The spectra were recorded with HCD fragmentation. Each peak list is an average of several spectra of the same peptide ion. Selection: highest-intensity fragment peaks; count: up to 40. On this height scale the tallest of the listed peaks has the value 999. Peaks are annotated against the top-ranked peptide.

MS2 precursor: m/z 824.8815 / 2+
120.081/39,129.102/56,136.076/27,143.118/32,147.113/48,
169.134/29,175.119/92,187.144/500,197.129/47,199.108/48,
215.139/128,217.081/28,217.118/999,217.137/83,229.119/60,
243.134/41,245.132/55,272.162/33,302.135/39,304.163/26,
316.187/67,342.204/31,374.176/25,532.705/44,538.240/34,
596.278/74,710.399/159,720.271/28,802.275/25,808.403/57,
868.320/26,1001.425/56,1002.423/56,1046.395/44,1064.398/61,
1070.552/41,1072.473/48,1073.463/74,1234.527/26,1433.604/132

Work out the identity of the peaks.
m/z 217.118: y2 +PT
m/z 316.187: y3 +V
m/z 245.132: b2 +MI
m/z 374.176: b3 +E
m/z 720.271: b6 +AC[+57.0215]D
m/z 1064.398: b9 +ENT
m/z 199.108: y2-H2O
m/z 1046.395: b9-H2O
m/z 217.137: a2
m/z 169.134: int. VP-CO
m/z 187.144: int. TI-CO
m/z 197.129: int. VP
m/z 215.139: int. TI
m/z 243.134: int. IE
m/z 272.162: int. TIG

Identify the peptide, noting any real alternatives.
MIEAC[+57.0215]DENTIGVVPT
Estimated confidence: almost certain, 99%

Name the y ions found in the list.
y2 and y3.

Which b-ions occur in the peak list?
b2, b3, b6 and b9.